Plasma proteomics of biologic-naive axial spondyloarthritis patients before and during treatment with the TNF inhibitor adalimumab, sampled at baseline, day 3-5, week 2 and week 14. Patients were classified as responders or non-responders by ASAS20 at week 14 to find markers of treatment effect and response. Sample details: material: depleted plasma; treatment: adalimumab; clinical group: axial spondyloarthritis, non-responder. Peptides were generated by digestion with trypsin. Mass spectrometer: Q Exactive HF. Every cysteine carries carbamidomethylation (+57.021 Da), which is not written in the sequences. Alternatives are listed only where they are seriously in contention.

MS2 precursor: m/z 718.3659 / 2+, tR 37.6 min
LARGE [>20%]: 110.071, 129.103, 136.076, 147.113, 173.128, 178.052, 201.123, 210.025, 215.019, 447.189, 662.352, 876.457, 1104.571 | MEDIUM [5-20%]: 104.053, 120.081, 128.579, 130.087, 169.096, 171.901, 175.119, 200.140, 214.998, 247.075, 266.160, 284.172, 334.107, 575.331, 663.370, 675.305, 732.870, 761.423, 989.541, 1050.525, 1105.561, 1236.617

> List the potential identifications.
{"LSMDIDVSYKHK": "very high"}

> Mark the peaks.
129.103 y1-H2O, 876.457 y7, 110.071 imm(H), 201.123 b2, 147.113 y1, 447.189 b4, 173.128 a2, 136.076 imm(Y), 1104.571 y9, 284.172 y2, 104.053 imm(M), 266.160 y2-H2O, 334.107 internal SMD, 761.423 y6, 130.087 y1-NH3, 989.541 y8, 675.305 b6, 575.331 y4, 247.075 internal MD

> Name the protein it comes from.
Complement C5 (C5, P01031), residues 1309 to 1320.

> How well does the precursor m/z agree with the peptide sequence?
Calc. m/z 718.3661, error -0.3 ppm.

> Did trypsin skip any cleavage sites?
1, on the C-terminal side of K10.

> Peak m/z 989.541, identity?
For m/z 989.541, the assignment is y8: the last 8 residues (IDVSYKHK), charge 1+.